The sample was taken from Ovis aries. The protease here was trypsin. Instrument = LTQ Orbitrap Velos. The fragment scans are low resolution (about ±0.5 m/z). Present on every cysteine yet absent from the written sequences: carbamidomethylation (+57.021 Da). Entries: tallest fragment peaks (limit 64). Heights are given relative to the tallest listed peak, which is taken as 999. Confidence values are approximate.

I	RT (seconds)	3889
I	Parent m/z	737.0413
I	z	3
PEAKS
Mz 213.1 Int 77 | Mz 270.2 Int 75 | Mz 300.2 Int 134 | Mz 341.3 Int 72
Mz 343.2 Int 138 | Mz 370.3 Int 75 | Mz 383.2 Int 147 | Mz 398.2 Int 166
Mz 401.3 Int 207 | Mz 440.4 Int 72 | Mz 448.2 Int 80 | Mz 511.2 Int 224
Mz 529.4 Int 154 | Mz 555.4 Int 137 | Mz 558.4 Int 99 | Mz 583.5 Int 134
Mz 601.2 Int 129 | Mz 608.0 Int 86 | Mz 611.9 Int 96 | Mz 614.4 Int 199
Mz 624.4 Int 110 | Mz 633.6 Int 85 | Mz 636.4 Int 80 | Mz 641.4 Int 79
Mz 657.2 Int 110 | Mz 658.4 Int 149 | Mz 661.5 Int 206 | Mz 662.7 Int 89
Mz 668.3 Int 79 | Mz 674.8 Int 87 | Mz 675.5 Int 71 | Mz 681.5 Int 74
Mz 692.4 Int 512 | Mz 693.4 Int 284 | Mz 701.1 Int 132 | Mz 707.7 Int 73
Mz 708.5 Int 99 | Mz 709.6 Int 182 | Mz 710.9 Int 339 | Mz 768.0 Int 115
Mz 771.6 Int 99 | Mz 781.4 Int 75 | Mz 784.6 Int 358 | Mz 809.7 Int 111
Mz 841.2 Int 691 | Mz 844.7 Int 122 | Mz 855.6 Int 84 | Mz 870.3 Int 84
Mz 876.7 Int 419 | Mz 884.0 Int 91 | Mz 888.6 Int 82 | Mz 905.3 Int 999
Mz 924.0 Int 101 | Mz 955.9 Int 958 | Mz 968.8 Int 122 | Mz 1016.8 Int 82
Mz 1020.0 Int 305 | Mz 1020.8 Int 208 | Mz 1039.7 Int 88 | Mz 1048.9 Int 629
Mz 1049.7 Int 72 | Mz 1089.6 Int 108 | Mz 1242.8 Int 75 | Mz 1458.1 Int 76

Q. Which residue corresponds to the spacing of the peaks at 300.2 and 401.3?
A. Spacing 101.1 -> threonine (T), residue mass 101.0.

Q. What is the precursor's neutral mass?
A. Using (m/z − 1.00728) × 3, the mass is 2208.102 Da.

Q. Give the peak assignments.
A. 905.3 is y16^2, 955.9 is y17^2, 841.2 is y14^2, 1048.9 is y19^2, 876.7 is y15^2, 784.6 is y13^2, 710.9 is y12^2, 1020.0 is y18^2, 401.3 is b4, 661.5 is y11^2, 614.4 is a7, 529.4 is b6, 383.2 is b4-H2O, 343.2 is y3, 300.2 is b3, 624.4 is b7-H2O, 611.9 is y10^2, 1039.7 is y19-H2O^2, 888.6 is b9, 440.4 is b5-H2O

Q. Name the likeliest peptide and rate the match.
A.
1) IGETGALM(ox)VVIGECTYRPAR	99%

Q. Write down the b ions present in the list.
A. b3, b4, b6 and b9.

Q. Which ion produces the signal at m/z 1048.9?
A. m/z 1048.9 is identified as y19^2, representing the last 19 residues (GETGALMVVIGECTYRPAR), charge 2+.

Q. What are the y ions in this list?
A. y3, y10, y11, y12, y13, y14, y15, y16, y17, y18 and y19.